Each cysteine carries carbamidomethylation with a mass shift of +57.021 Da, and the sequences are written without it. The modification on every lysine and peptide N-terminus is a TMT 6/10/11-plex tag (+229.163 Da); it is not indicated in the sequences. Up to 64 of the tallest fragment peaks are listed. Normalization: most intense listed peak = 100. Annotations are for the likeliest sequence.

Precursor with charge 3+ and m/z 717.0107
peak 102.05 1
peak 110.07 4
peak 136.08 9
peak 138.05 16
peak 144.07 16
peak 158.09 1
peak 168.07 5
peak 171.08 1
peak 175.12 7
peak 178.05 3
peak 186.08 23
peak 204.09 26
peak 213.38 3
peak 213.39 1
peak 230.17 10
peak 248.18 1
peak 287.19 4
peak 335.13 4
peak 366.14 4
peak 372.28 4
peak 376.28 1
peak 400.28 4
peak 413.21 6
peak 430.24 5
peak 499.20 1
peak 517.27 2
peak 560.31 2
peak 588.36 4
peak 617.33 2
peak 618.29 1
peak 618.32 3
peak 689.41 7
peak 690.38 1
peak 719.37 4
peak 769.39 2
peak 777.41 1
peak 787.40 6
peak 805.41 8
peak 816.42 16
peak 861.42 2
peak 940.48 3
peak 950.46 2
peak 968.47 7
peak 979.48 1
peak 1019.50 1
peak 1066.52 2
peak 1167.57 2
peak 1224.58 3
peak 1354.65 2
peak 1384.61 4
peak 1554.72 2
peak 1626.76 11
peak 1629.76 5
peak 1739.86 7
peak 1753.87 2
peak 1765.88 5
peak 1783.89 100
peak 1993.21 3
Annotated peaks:
175.12  y_1 +R
430.24  y_4 +PGT
517.27  y_5 +S
618.32  y_6 +T
719.37  y_7 +T
816.42  y_8 +P
979.48  y_9 +Y
1066.52  y_10 +S
1167.57  y_11 +T
1224.58  y_12 +G
1384.61  y_13 +C
287.19  b_1 +G
400.28  b_2 +I
560.31  b_3 +C
617.33  b_4 +G
805.41  b_6 +TS
968.47  b_7 +Y
1354.65  b_11
158.09  y_1-NH3
413.21  y_4-NH3
787.40  b_6-H2O
950.46  b_7-H2O
372.28  a_2
777.41  a_6
940.48  a_7
138.05  HexNAc fragment oxonium
144.07  HexNAc fragment oxonium
168.07  HexNAc-2H2O oxonium
186.08  HexNAc-H2O oxonium
204.09  HexNAc oxonium
366.14  HexHexNAc oxonium
1783.89  Y0
136.08  immonium Y
230.17  intact tag
Candidates, best first: {"GICGTSYPTTSPGTR with O-linked sugar of composition HexNAc1Hex1 (+365.132 Da) (unlocalised)": "90%"}

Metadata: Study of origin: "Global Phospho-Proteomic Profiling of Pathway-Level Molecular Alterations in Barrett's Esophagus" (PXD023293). organism=Homo sapiens. Experimental condition: material: esophageal biopsy; multiplexed: Barrett's esophagus, paired adjacent normal and non-Barrett's control biopsies. Proteolysis: trypsin. These spectra were measured on Q Exactive HF-X. Multiply charged fragments may be listed at their singly charged m/z, since the data were charge-deconvoluted.